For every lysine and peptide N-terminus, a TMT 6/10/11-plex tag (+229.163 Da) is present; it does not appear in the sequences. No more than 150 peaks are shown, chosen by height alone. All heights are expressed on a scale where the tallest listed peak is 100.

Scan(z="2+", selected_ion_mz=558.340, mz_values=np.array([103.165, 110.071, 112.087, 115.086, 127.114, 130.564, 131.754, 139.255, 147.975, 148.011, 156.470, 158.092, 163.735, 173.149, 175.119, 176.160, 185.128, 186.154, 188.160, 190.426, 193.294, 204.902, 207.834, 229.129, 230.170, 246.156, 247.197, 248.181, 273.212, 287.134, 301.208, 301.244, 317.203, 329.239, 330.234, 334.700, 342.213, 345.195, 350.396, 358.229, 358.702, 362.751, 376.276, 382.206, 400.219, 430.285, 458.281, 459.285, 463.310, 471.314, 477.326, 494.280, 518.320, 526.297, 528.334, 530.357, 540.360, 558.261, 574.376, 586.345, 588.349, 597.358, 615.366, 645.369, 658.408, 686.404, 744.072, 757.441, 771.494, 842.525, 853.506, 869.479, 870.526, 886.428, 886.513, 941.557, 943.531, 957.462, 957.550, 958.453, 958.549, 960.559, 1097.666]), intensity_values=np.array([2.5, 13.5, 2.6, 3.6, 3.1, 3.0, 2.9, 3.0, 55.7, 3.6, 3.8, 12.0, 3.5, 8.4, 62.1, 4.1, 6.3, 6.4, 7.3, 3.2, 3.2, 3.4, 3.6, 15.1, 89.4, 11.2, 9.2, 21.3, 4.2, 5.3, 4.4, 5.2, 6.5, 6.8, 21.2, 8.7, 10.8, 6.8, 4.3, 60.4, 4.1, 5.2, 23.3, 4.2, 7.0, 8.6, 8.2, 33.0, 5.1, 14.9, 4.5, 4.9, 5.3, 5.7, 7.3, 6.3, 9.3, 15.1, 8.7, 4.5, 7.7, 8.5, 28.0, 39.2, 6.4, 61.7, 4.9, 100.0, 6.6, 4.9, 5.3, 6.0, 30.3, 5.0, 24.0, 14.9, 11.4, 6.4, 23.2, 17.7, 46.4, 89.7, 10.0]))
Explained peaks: 112.087 = imm R-NH3 | 158.092 = y1-NH3 | 175.119 = y1 | 185.128 = internal AL | 229.129 = y2-NH3 | 230.170 = intact tag | 246.156 = y2 | 287.134 = internal GSAA | 330.234 = a1 | 342.213 = y3-NH3 | 358.229 = b1 | 471.314 = b2 | 528.334 = b3 | 588.349 = y6 | 597.358 = b4-H2O | 615.366 = b4 | 645.369 = y7 | 658.408 = a5 | 686.404 = b5 | 757.441 = b6 | 842.525 = a7 | 853.506 = b7-NH3 | 870.526 = b7 | 941.557 = b8
ID: QLGSAALAR - almost certain
PTMs: only the fixed ones | Elemental formula: C45[13C]4H87N14[15N]O14 | Calculated monoisotopic mass: 1114.6661 Da | Precursor neutral mass: 1114.665 Da

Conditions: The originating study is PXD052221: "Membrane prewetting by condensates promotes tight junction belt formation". Sample species: Canis lupus familiaris. Time-resolved APEX2 proximity proteomics of ZO-1 in MDCK-II cells after a calcium switch, to follow how tight junction composition changes during belt assembly. Samples are compared with the calcium-depleted state (time zero) using TMT10plex labelling. Sample details: strain: MDCK-II. Proteins were cut into peptides with trypsin. Spectra were acquired on Orbitrap Fusion Lumos.